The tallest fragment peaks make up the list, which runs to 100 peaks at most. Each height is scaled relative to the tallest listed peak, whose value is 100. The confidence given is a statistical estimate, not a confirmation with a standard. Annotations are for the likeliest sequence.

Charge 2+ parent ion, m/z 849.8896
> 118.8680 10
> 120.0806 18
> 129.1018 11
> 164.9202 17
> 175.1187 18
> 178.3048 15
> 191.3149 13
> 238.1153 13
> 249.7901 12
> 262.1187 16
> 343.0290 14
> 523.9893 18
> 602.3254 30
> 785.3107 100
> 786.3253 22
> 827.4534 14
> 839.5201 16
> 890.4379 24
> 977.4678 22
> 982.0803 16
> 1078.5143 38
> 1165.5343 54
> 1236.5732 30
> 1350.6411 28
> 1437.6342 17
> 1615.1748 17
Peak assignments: 175.12: y1, 602.33: y5, 890.44: y8, 977.47: y9, 1078.51: y10, 1165.53: y11, 1236.57: y12, 1350.64: y13, 1437.63: y14, 262.12: b2, 120.08: Imm-F
Match: FNSNASTSSSNPTTQR
ID confidence: 0.99
Modifications: none
Intensity explained: 49%
Bonds covered: 9 of 15
Precursor neutral mass: 1697.765 Da
Stretches of unproven order: F1-N2, S9-N11, P12-Q15

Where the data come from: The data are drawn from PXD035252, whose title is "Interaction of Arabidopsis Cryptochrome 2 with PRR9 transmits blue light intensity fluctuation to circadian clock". The sample comes from Arabidopsis thaliana. Two-week-old PRR9:PRR9-GFP seedlings, 5 h blue light; GFP-Trap immunoprecipitation, on-bead trypsin digestion; 20 cm EASY-Spray C18 nanoLC, 75 min gradient; Orbitrap Fusion Lumos DDA with HCD; Proteome Discoverer 2.4 with phosphorylation as variable modification. Recorded for this sample: genotype: PRR9:PRR9-GFP transgenic; material: seedlings; treatment: blue light 40 µmol m-2 s-1; time: 5 h blue light from ZT0 (ZT5); medium: MS medium with 3% sucrose; extract: GFP-Trap immunoprecipitation of PRR9-GFP, on-bead trypsin digest. Protease for the digest: trypsin. Mass spectrometer Orbitrap Fusion Lumos, fragmentation HCD.